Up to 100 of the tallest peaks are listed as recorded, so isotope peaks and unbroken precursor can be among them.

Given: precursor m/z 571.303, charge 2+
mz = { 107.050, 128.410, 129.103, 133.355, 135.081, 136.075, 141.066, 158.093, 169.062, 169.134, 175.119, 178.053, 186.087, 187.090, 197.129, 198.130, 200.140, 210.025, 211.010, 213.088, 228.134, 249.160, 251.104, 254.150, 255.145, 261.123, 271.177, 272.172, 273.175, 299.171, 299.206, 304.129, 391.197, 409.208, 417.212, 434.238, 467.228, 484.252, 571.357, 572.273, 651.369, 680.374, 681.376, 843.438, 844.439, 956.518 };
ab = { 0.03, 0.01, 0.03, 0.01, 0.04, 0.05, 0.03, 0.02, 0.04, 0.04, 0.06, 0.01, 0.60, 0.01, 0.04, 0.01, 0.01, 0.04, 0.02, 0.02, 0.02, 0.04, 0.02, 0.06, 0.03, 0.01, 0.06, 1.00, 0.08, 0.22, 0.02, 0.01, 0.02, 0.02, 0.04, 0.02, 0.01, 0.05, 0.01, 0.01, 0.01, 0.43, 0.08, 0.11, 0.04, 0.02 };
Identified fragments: 175.119 = y1 | 272.172 = y2 | 484.252 = y4 | 680.374 = y6 | 843.438 = y7 | 956.518 = y8 | 186.087 = b2 | 299.171 = b3 | 255.145 = y2-NH3 | 467.228 = y4-NH3 | 169.062 = b2-NH3 | 158.093 = a2 | 271.177 = a3 | 169.134 = internal-PV-CO | 197.129 = internal-PV | 200.140 = internal-NI-CO | 213.088 = internal-PD | 228.134 = internal-NI | 261.123 = internal-YP | 391.197 = internal-NIY | 409.208 = internal-PVPD | 136.075 = immonium Y | 187.090 = b2 isotope | 198.130 = internal-PV isotope | 273.175 = y2 isotope | 681.376 = y6 isotope | 844.439 = y7 isotope
Best hit: ANIYPVPDPR (0.99)
Chemical formula: C52H80N14O15 | Theoretical neutral mass: 1140.5928 Da | Intensity explained: 87% | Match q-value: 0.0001 | Measured neutral mass: 1140.591 Da

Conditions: The peptides result from digestion with trypsin. Spectra were recorded on Q Exactive using HCD fragmentation.